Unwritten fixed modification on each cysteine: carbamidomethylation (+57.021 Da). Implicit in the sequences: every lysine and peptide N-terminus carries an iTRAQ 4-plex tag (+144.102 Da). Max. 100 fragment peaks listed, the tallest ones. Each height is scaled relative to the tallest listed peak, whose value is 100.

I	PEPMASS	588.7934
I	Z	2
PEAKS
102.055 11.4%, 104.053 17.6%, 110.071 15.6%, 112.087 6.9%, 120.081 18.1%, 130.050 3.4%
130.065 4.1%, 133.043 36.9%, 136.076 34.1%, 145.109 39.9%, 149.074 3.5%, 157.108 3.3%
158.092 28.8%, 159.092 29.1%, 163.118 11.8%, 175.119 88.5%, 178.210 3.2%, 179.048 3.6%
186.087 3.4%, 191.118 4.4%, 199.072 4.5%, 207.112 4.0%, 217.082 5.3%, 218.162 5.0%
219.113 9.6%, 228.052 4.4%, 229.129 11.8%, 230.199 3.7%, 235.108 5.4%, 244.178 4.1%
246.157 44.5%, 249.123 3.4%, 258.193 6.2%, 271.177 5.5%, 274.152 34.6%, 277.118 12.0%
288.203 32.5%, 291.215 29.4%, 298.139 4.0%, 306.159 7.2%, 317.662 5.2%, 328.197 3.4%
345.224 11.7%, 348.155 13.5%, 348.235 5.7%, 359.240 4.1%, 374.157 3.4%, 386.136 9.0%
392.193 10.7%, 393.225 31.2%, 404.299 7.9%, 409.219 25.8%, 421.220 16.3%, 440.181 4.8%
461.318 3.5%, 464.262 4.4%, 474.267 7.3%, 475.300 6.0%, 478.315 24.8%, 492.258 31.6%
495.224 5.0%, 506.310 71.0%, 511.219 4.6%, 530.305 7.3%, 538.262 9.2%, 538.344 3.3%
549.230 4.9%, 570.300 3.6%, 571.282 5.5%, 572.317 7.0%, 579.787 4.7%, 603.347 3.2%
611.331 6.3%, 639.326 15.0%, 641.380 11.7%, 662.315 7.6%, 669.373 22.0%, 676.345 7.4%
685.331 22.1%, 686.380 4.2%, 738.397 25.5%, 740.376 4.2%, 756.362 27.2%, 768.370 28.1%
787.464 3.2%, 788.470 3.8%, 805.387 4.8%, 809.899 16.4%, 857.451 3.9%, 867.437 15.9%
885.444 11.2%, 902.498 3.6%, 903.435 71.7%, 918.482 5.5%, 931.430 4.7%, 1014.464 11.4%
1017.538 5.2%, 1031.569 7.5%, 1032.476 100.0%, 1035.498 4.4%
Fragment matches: 175.119 = y(1), 246.157 = y(2), 409.219 = y(3), 538.262 = y(4), 685.331 = y(5), 756.362 = y(6), 903.435 = y(7), 274.152 = b(1), 421.220 = b(2), 492.258 = b(3), 639.326 = b(4), 768.370 = b(5), 931.430 = b(6), 157.108 = y(1)-H2O, 158.092 = y(1)-NH3, 229.129 = y(2)-NH3, 392.193 = y(3)-NH3, 393.225 = a(2), 464.262 = a(3), 611.331 = a(4), 740.376 = a(5), 579.787 = prec-H2O++, 348.155 = AFE internal, 440.181 = FEY internal, 495.224 = FAFE internal, 511.219 = AFEY internal, 102.055 = E immonium, 112.087 = R-NH3 immonium, 120.081 = F immonium, 136.076 = Y immonium, 145.109 = tag ion
Rank 1: EFAFEYAR, near certain, 99%
Elemental formula: C53[13C]3H77N12[15N]O15
Backbone bonds with an ion: 7 of 7
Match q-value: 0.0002
Measured neutral mass: 1175.572 Da

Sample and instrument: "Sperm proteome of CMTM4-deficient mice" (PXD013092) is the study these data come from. The sample was taken from Mus musculus. The sample: material: sperm; itraq mix: Cmtm4 knockout and wild type. Enzymatic digestion was performed using trypsin. Data were collected on Q Exactive.